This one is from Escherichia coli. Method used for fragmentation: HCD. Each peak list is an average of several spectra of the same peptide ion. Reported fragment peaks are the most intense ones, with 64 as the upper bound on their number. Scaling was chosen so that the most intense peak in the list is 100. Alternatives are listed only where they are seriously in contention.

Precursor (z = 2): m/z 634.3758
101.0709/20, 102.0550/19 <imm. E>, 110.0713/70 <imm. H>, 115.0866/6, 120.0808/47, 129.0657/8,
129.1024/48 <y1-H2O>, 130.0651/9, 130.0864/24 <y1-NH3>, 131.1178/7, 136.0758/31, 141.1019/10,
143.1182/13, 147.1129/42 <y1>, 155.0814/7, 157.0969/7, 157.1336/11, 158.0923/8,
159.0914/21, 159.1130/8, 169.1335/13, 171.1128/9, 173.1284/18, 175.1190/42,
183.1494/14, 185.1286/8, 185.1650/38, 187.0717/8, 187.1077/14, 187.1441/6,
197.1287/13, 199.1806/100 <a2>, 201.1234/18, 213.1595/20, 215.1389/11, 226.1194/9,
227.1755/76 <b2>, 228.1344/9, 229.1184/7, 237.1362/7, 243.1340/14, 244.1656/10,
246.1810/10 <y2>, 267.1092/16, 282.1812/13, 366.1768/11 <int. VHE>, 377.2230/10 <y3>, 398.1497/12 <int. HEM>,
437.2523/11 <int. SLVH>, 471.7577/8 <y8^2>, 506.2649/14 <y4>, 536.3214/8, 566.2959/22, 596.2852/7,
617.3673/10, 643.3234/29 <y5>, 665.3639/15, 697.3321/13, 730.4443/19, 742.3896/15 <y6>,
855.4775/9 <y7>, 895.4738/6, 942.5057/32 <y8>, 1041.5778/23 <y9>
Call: ILVSLVHEMVK
Est. probability: 99%
Calculated monoisotopic mass: 1266.7370 Da | Matched intensity: 47% | Backbone bonds with an ion: 9 of 10 | Species: Escherichia coli